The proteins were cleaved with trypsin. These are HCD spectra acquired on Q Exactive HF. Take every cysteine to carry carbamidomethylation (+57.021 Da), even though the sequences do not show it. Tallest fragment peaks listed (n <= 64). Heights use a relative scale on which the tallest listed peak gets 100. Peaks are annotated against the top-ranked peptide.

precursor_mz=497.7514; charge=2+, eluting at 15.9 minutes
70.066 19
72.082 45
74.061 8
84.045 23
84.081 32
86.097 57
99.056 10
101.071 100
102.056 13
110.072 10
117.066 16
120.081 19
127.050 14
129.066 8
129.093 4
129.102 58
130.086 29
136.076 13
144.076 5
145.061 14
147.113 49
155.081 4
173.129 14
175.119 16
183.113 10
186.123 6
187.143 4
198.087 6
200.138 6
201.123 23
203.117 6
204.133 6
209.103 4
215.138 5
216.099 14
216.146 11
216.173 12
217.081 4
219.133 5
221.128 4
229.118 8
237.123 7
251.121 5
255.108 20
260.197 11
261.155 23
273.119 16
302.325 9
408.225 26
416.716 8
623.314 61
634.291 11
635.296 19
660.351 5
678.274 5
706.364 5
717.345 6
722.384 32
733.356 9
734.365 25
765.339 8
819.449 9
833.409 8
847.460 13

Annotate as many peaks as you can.
72.082 immonium V, 84.045 immonium Q-NH3, 84.081 immonium K-NH3, 101.071 immonium Q, 117.066 a2, 120.081 immonium F, 127.050 b2-H2O, 129.102 y1-H2O, 130.086 y1-NH3, 145.061 b2, 147.113 y1, 186.123 y2-H2O, 204.133 y2, 255.108 b3-H2O, 261.155 y3, 273.119 b3, 408.225 y4, 416.716 y8-H2O^2, 623.314 y6, 722.384 y7, 833.409 y8-NH3

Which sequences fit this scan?
GSQVSQFGGK - 0.99